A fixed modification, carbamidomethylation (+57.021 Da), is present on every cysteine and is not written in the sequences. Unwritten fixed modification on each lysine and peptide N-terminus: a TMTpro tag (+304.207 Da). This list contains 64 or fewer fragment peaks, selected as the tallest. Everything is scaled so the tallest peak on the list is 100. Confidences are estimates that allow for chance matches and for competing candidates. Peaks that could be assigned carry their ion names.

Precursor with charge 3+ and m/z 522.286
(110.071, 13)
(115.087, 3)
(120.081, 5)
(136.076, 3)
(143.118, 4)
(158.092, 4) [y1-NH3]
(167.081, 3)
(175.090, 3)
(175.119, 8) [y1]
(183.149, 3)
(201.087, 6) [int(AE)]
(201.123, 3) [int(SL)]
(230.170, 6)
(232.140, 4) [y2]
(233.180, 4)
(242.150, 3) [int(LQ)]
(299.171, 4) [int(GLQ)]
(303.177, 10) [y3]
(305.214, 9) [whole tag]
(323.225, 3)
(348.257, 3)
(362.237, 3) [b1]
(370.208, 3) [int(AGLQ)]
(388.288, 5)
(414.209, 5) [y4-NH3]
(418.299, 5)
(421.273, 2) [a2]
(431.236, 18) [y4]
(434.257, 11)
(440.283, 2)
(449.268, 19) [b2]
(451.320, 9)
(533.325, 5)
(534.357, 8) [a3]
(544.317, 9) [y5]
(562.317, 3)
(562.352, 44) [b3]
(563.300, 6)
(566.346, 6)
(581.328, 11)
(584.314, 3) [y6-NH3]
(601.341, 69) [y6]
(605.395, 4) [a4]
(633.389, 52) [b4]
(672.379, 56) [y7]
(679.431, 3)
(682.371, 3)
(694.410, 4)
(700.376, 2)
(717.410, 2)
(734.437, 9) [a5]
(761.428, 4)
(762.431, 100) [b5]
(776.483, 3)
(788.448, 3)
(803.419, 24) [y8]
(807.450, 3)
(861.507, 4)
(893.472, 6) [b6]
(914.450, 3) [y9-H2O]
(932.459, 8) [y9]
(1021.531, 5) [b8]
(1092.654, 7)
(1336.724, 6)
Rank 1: GSLAEMAGLQAGR [0.99]
Modified residues: only the fixed ones
Explained intensity: 76%
Cleavages seen: 12 of 12
Order taken from the database: none

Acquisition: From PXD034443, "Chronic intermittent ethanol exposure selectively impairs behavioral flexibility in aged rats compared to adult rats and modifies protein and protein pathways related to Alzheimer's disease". Sample: Rattus norvegicus. Recorded for this sample: material: hippocampus; time: aged (70 weeks old at start); tmt mix: ethanol gavage and water gavage rats; fraction: 6. The protease used was trypsin. Acquisition instrument: Q Exactive HF.